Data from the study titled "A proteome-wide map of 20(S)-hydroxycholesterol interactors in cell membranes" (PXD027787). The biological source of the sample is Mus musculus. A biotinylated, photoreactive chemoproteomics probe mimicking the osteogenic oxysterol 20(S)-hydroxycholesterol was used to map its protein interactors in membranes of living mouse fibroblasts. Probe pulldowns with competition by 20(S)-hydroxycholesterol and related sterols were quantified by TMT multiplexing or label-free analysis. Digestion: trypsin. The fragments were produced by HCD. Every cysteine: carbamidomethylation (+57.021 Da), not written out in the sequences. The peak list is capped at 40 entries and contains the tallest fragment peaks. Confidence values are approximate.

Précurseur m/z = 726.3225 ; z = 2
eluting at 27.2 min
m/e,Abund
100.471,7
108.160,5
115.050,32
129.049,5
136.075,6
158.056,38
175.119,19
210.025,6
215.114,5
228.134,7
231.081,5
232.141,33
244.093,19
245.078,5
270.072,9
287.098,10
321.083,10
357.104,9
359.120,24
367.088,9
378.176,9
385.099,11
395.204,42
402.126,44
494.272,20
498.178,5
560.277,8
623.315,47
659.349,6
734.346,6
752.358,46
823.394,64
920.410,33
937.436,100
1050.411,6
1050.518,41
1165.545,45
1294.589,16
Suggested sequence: (+43.01)-NEDLNAEEVYGR (highly likely)
Chemical formula: C59H90N18O25
Error: -1.4 ppm
Matched intensity: 81%
Backbone bonds with an ion: 11 of 11
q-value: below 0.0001
Protein match: Lanosterol 14-alpha demethylase (Cyp51a1, Q8K0C4)
Residues: 122-133
Protein's organism: Mus musculus
Precursor neutral mass: 1450.630 Da
Ion assignments: imm. Y at 136.075 | b1 at 158.056 | y1 at 175.119 | y2-NH3 at 215.114 | LN internal at 228.134 | y2 at 232.141 | ED internal at 245.078 | b2-NH3 at 270.072 | b2 at 287.098 | y3-NH3 at 378.176 | b3-NH3 at 385.099 | y3 at 395.204 | b3 at 402.126 | y4 at 494.272 | b4-NH3 at 498.178 | y5 at 623.315 | y6-H2O at 734.346 | y6 at 752.358 | y7 at 823.394 | y8-NH3 at 920.410 | y8 at 937.436 | y9 at 1050.518 | y10 at 1165.545 | y11 at 1294.589